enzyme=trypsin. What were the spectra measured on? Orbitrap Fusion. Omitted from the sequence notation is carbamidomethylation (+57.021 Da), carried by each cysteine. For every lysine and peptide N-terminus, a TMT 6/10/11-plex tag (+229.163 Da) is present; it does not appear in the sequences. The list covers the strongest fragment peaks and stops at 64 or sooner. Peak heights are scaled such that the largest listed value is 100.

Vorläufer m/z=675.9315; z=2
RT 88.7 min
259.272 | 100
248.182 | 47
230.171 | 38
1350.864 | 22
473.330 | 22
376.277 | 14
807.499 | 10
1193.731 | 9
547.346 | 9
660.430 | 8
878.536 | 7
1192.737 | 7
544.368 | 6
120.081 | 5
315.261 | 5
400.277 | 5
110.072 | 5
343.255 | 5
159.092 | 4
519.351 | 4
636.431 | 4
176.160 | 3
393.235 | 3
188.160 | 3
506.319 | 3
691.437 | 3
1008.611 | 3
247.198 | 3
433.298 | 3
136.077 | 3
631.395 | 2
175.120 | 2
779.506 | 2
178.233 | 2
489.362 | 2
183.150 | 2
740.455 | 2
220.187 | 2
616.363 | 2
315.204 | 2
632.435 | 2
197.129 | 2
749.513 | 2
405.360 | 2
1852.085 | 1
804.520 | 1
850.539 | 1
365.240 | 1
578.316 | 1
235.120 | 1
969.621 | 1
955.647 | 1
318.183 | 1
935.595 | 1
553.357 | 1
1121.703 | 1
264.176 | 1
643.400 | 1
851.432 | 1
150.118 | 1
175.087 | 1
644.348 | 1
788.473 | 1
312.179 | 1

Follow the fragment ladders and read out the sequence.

The precursor's neutral mass is 1349.848 Da, given m/z 675.9315 and charge 2+.

y series (read from the C-terminus; start 19.018, water plus a proton):
y1 376.277: +357.259 = K(+229.16)
y2 473.330: +97.053 = P
y3 544.368: +71.038 = A
y4 691.437: +147.069 = F
y5 804.520: +113.083 = L/I
y7 1008.611: +204.091 = possibly F + G (order not shown)
MH+ - last y ion: 342.24 = L/I with the terminal +229.16

Reading from the N-terminal end, the b series starts at a proton (1.007):
b1 343.255: +342.248 = L/I with the terminal +229.16
b2 400.277: +57.022 = G
b3 547.346: +147.069 = F
b4 660.430: +113.084 = L/I
b5 807.499: +147.069 = F
b6 878.536: +71.037 = A
Beyond the last b ion, up to the whole peptide (MH+, less water): 454.31 = possibly K(+229.16) + P (order not shown)

Sequence matched: IGFLFAPK (theoretical mass 1349.848 Da). The ladders do not distinguish L from I.

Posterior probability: 99%
Annotated peaks: 120.081 -> imm. F; 230.171 -> intact tag; 315.261 -> a1; 318.183 -> internal GFL; 343.255 -> b1; 376.277 -> y1; 400.277 -> b2; 473.330 -> y2; 519.351 -> a3; 544.368 -> y3; 547.346 -> b3; 632.435 -> a4; 660.430 -> b4; 691.437 -> y4; 779.506 -> a5; 804.520 -> y5; 807.499 -> b5; 850.539 -> a6; 878.536 -> b6; 1008.611 -> y7; 1350.864 -> parent